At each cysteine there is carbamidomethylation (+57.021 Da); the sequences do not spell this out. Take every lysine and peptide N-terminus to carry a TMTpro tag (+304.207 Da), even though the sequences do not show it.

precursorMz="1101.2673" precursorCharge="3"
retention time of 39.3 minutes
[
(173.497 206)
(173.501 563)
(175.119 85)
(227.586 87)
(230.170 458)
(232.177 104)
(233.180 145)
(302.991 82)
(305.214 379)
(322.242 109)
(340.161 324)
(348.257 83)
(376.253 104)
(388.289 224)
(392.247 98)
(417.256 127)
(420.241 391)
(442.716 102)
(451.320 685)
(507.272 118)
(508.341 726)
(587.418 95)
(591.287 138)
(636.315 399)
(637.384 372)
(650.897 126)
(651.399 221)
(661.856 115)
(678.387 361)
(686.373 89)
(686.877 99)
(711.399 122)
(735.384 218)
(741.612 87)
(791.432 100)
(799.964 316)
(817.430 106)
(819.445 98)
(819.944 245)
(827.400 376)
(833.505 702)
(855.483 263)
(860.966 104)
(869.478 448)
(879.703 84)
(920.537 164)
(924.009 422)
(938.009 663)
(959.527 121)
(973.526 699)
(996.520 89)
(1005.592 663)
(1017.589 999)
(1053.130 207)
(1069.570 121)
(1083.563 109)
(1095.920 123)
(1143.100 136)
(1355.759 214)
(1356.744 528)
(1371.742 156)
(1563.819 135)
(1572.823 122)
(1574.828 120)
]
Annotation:
y1 451.320
y2 508.341
y3 637.384
y5 833.505
y5²⁺ 417.256
y6 920.537
y7 1017.589
y10 1356.744
y14²⁺ 860.966
b1 420.241
b2 507.272
b3 636.315
b4 735.384
b7 1355.759
b7²⁺ 678.387
b9²⁺ 791.432
b10²⁺ 819.944
b11²⁺ 869.478
b12²⁺ 938.009
b13²⁺ 973.526
b16²⁺ 1143.100
a1 392.247
int PNQ 340.161
int PEGVHA 591.287
tag ion 305.214
Best hit: DSEVSTKPEGVHAPNQPSPVEGK
Match probability: 0.99
Elemental formula: C125[13C]21H236N32[15N]6O47
Calculated monoisotopic mass: 3300.7772 Da
Mass error: +0.9 ppm
Matched intensity: 57%
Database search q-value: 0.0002
Species: Rattus norvegicus
Neutral mass: 3300.780 Da
Residues the ladder does not order: S5-K7, P8-E9, P14-Q16, P19-V20

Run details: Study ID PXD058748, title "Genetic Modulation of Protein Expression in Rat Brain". The sample was obtained from Rattus norvegicus. Recorded for this sample: material: whole brain. Enzyme used for proteolysis: trypsin. How were the spectra acquired? On Orbitrap Fusion, using HCD.